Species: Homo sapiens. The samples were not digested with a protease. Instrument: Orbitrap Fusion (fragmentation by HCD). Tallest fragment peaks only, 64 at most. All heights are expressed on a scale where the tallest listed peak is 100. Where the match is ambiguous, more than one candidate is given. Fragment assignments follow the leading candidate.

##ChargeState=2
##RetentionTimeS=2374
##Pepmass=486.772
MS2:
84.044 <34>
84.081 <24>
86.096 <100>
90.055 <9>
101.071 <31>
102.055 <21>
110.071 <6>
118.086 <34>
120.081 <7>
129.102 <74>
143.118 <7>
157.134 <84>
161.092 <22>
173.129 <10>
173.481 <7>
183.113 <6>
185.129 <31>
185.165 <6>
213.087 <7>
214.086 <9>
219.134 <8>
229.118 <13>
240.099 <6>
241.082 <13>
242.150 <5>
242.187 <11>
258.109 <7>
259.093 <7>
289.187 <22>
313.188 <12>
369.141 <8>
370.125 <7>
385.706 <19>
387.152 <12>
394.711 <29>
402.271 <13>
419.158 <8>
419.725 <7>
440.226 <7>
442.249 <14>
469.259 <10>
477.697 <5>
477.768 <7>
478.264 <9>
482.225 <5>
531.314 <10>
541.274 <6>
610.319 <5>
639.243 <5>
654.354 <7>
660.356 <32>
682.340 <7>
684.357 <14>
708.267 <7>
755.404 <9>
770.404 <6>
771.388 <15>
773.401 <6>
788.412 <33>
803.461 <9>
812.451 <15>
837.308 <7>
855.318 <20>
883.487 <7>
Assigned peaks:
- y1 +A, 90.06
- y2 +A, 161.09
- y3 +K, 289.19
- y4 +L, 402.27
- y5 +E, 531.31
- y6 +E, 660.36
- y7 +Q, 788.41
- y7++, 394.71
- b2 +AL, 185.13
- b3 +Q, 313.19
- b6 +EEL, 684.36
- b7 +K, 812.45
- b8 +A, 883.49
- b8++, 442.25
- y7-H2O, 770.40
- y7-NH3, 771.39
- y7-H2O++, 385.71
- a2, 157.13
- p-H2O++, 477.77
- internal QE-H2O, 240.10
- internal EE-H2O, 241.08
- internal LQ, 242.15
- internal LK, 242.19
- internal QE, 258.11
- internal EE, 259.09
- internal QEE-H2O, 369.14
- internal QEE, 387.15
- imm E-H2O, 84.04
- imm K-NH3, 84.08
- imm L/I, 86.10
- imm Q, 101.07
- imm E, 102.06
Suggested sequence: ALQEELKAA
Posterior probability: 0.98
Mods: none
Bond coverage: 7 of 8
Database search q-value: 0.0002
Neutral mass: 971.529 Da
Stretches of unproven order: A1-L2